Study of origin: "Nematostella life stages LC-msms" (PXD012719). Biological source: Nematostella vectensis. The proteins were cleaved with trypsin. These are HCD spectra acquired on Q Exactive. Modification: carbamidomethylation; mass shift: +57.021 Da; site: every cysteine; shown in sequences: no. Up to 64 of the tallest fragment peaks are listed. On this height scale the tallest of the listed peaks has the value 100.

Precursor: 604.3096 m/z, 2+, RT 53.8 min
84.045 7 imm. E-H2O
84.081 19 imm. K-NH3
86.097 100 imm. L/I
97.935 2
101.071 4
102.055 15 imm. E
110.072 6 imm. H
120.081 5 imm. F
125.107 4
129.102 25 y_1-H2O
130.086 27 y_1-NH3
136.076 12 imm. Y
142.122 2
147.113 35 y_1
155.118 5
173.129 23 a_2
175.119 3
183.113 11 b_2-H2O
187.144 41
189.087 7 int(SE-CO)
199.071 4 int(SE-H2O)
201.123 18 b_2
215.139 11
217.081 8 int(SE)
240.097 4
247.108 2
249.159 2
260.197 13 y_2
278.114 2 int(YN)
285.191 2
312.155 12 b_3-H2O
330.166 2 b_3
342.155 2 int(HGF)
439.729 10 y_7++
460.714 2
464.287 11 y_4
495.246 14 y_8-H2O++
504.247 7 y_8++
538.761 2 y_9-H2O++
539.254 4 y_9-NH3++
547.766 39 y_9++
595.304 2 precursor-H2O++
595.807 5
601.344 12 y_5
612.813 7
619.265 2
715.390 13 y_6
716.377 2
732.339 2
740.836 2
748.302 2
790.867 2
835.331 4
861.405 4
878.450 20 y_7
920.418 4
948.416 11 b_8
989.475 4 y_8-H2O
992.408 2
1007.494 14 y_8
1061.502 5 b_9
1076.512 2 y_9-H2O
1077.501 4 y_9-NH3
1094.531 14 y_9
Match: LSEYNHGFLK
Reliability: 0.99
Molecular formula: C56H82N14O16
Calculated monoisotopic mass: 1206.6033 Da
Precursor mass error: +1.1 ppm
Intensity explained: 82%
Bonds covered: 8 of 9
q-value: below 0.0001
Protein match: Acid phosphatase (NEMVEDRAFT_v1g239170, A7RLP2)
Position in protein: 209-218
Organism: Nematostella vectensis
Order not fixed by the main ion series: G7-F8